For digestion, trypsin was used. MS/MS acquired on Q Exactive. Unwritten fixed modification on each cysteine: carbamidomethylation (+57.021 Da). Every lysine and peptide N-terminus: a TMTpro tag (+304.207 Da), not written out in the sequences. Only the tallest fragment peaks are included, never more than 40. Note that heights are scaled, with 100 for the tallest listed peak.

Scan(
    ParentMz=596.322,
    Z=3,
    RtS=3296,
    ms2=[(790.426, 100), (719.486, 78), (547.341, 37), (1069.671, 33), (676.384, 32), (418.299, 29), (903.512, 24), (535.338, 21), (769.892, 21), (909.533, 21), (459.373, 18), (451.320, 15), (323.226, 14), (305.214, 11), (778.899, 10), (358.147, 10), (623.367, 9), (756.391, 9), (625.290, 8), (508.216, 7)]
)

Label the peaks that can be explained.
- cleaved tag, 305.21
- b1, 418.30
- b2, 547.34
- b3, 676.38
- y7, 756.39
- b11-H2O(2+), 769.89
- b11(2+), 778.90
- b4, 790.43
- b5, 903.51

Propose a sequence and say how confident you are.
LEENLQETHSAVL 99%

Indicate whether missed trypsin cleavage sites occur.
None.

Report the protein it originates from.
Solute carrier family 35 member F2 (SLC35F2, Q8IXU6), residues 362 to 374.